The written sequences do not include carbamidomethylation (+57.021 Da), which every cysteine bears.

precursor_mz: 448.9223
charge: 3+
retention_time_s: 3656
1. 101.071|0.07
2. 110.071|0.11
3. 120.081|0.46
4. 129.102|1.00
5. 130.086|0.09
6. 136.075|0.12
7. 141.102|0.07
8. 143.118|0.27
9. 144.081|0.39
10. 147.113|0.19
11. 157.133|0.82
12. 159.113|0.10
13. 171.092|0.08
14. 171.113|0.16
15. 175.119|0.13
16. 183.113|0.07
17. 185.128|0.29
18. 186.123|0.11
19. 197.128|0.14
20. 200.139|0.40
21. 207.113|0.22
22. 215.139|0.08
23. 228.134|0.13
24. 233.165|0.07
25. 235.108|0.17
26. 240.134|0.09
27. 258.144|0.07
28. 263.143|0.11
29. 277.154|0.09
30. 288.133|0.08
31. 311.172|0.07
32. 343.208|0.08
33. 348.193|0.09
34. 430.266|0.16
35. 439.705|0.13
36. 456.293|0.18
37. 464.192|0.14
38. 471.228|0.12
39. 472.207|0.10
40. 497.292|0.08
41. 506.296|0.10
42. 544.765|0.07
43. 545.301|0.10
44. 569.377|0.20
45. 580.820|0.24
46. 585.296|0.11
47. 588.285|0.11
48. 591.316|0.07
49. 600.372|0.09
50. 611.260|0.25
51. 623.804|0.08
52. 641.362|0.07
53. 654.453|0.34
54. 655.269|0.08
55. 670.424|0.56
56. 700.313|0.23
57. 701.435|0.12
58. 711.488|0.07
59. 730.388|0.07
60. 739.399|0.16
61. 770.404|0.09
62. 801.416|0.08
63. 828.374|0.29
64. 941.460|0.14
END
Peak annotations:
ion	m/z
a2+	157.133
b2+	185.128
y2+	263.143
y10++	545.301
y11++	580.820
y5+	591.316
b7+	641.362
Proposed sequence: ALAAGKEIAEKLM [0.90]
Modifications: none
Chemical formula: C59H105N15O18S
Precursor mass error: -2.4 ppm
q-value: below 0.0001
Precursor neutral mass: 1343.745 Da
Another precursor seems to contribute: VASFLQDICHR/3 at m/z 449.23, with b2+ 171.113, y1+ 175.119, b3+ 258.144, y3+ 472.207, y4+ 585.296, y6+ 828.374, y7+ 941.460

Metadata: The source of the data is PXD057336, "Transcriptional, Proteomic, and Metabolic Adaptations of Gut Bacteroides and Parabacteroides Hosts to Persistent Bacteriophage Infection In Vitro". Enzymatic digestion was performed using trypsin. Fragmentation by HCD; spectra measured on Orbitrap Exploris 480.